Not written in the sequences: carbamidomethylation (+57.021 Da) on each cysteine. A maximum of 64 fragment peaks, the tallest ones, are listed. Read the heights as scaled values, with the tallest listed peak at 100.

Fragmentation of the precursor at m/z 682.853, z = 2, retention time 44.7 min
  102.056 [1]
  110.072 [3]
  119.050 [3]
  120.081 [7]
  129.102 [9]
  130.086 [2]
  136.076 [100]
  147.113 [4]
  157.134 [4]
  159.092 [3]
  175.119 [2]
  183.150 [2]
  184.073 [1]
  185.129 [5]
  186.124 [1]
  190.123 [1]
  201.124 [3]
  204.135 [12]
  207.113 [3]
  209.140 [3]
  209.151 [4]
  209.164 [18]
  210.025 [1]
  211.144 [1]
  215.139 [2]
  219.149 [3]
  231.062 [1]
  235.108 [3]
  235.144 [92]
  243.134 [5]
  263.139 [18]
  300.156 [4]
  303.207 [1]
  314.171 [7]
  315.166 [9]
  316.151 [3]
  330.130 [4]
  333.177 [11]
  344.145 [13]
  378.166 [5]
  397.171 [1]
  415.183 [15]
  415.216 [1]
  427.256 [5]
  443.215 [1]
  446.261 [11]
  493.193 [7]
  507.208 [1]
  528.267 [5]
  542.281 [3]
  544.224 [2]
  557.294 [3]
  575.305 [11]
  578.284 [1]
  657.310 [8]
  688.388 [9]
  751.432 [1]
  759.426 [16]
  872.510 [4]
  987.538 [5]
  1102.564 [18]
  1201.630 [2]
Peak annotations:
y1 147.113
y2 204.135
y3 333.177
y4 446.261
y5 575.305
y6 688.388
y7 759.426
y8 872.510
y9 987.538
y10 1102.564
y11 1201.630
b2 263.139
b3 378.166
b4 493.193
y1-H2O 129.102
y1-NH3 130.086
y2-H2O 186.124
y3-H2O 315.166
y3-NH3 316.151
y5-H2O 557.294
a2 235.144
IA-CO internal 157.134
IA internal 185.129
IE-CO internal 215.139
DD internal 231.062
IE internal 243.134
DIA internal 300.156
AIE internal 314.171
VDD internal 330.130
DDI internal 344.145
DDIA internal 415.183
IAIE internal 427.256
VDDI internal 443.215
imm. E 102.056
imm. Y 136.076
Putative peptide: YVDDIAIEIEGK
Posterior probability: 99%
Modifications: none
Formula: C61H97N13O22
Calculated mass: 1363.6871 Da
Matched intensity: 84%
Backbone bonds with an ion: 11 of 11
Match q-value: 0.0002
Order taken from the database: none

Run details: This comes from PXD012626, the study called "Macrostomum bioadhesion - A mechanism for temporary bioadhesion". Organism: Macrostomum lignano. Sample details: strain: DV1; material: tail tissue; extract: deglycosylated. Digestion protease: trypsin. Instrument used: Q Exactive. Fragmentation used: HCD.